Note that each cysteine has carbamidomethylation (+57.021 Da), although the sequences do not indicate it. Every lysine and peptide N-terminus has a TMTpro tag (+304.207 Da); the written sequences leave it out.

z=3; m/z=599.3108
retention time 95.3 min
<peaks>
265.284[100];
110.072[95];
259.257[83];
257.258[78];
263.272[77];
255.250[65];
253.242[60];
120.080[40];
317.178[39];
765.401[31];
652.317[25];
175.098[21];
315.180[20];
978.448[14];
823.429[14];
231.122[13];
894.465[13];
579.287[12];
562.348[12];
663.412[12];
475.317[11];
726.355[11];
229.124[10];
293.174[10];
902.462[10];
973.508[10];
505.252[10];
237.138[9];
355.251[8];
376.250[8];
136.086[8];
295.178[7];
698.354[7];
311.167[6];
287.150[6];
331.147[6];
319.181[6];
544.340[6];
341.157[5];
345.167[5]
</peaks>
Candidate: AVSTCAHLFWSGR (firm, 99%)
Mass error: -3.0 ppm; Bond coverage: 8 of 12; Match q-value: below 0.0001; Measured neutral mass: 1794.911 Da
What each peak is: y4 505.252, y5 652.317, y6 765.401, y7 902.462, y8 973.508, b1 376.250, b2 475.317, b3 562.348, b5 823.429, b6 894.465, b3-H2O 544.340, immonium H 110.072, immonium F 120.080

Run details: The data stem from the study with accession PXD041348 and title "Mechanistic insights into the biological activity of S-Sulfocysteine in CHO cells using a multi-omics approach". Biological source: Cricetulus griseus. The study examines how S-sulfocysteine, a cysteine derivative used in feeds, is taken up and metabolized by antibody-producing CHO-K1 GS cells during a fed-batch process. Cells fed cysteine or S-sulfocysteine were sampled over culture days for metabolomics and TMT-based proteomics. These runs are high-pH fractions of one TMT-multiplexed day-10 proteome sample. Recorded for this sample: run type: fraction series; strain: CHO-K1 GS; material: cells; extract: tryptic peptides, high pH reversed-phase fraction; fraction: fraction 4. Protease: trypsin. Instrument: timsTOF Pro.